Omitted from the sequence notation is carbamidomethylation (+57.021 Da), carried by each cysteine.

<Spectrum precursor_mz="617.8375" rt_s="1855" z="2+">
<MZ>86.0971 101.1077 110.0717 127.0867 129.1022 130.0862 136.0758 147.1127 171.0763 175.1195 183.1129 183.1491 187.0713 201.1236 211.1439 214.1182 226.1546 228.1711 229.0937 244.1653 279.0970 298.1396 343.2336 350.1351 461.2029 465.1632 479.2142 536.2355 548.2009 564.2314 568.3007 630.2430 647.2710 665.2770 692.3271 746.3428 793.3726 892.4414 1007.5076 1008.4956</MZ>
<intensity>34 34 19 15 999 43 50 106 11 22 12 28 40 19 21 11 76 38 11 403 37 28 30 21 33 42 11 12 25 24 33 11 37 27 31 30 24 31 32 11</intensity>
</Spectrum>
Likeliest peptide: VKGEYDVTVPK - 0.99
Chemical formula: C56H91N13O18 | Monoisotopic mass: 1233.6605 Da | Precursor mass error: -0.0 ppm | Protein match: Neuroblast differentiation-associated protein AHNAK (AHNAK, Q09666) | Species: Homo sapiens | Neutral mass: 1233.660 Da
Assignments:
ion	m/z
K immonium	101.1077
y(1)-H2O	129.1022
y(1)-NH3	130.0862
Y immonium	136.0758
y(1)	147.1127
b(2)-NH3	211.1439
y(2)-H2O	226.1546
b(2)	228.1711
y(2)	244.1653
y(3)	343.2336
int GEY	350.1351
int GEYD	465.1632
int YDVT	479.2142
y(10)^2	568.3007
b(6)	692.3271
b(8)	892.4414
y(9)	1007.5076

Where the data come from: In terms of species, the sample is from Homo sapiens. Sample details: material: skin, forearm (sun-exposed). Proteolytic enzyme: trypsin. Mass spectrometer: LTQ Orbitrap Velos.